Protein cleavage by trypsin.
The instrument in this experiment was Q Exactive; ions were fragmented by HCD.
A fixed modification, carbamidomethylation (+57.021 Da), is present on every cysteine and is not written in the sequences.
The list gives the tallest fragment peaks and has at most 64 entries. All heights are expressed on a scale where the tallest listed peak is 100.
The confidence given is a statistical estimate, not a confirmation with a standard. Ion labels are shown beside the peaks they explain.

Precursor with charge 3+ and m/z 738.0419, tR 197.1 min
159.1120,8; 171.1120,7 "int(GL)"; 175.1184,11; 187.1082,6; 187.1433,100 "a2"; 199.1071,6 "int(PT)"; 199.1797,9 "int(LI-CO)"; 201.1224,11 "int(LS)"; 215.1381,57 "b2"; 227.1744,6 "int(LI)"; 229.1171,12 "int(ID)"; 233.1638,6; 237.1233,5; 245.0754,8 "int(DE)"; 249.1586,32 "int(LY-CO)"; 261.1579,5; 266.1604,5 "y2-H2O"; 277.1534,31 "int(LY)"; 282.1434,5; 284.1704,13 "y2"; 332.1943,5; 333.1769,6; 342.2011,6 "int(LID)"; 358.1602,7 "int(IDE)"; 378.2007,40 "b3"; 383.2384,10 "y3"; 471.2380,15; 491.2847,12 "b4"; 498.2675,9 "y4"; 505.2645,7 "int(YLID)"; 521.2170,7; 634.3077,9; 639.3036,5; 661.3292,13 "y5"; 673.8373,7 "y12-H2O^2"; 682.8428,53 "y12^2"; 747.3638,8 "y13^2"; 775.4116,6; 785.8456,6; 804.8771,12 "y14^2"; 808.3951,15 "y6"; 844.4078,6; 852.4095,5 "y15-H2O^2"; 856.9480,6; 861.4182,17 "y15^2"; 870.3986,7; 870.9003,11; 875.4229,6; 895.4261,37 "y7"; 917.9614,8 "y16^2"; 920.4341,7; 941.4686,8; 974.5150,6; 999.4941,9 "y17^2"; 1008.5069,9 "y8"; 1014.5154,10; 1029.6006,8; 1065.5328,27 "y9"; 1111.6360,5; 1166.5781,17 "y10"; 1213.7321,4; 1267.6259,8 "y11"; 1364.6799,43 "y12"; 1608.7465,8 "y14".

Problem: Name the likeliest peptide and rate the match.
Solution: TLYLIDEPTTGLSFYDVHK
Conf.: 99%

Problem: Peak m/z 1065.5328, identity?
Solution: The peak at m/z 1065.5328 is assigned to y9, which represents the last 9 residues (GLSFYDVHK), charge 1+.

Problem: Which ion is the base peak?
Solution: The identity of the m/z 187.1433 peak is a2: the first 2 residues (TL), charge 1+, minus CO.